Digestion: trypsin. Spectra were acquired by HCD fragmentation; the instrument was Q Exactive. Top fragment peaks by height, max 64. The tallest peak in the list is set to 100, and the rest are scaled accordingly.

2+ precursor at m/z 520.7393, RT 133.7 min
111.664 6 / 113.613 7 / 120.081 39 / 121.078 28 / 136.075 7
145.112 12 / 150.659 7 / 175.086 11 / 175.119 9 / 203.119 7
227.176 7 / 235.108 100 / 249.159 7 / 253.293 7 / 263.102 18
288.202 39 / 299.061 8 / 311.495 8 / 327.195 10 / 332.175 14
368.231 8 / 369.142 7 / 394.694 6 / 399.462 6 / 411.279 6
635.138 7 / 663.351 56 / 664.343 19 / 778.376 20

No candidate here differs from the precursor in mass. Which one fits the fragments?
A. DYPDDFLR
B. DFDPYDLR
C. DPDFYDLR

Candidate B.

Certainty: good
Annotated peaks: 120.081 -> imm(F) | 136.075 -> imm(Y) | 175.119 -> y1+ | 235.108 -> a2+ | 263.102 -> b2+ | 288.202 -> y2+ | 332.175 -> y5++ | 663.351 -> y5+ | 778.376 -> y6+